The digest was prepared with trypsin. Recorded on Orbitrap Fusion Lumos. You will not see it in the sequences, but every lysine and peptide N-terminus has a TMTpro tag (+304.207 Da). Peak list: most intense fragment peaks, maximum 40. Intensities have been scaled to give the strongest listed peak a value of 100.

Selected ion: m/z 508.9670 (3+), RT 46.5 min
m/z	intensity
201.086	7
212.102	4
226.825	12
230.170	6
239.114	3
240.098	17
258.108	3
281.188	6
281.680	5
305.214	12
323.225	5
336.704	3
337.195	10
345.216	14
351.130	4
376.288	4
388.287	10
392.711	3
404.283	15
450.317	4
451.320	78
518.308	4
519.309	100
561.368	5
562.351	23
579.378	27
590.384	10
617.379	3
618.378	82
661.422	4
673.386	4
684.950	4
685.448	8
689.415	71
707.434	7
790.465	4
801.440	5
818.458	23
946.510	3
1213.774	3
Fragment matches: 201.086 is int. AE; 240.098 is int. EQ-18; 258.108 is int. EQ; 281.680 is y(2)-17^2; 305.214 is intact tag; 376.288 is a(1); 404.283 is b(1); 451.320 is y(1); 519.309 is b(2); 561.368 is y(2)-18; 562.351 is y(2)-17; 579.378 is y(2); 590.384 is a(3); 618.378 is b(3); 661.422 is a(4); 689.415 is b(4); 707.434 is y(3); 790.465 is a(5); 818.458 is b(5); 946.510 is b(6)
Best hit: VDVAEQQK
Confidence: confident, 99%
Monoisotopic mass: 1523.8805 Da
Error: -0.8 ppm
Intensity explained: 81%
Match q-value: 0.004
Measured neutral mass: 1523.879 Da
Residues whose order the peaks leave open: none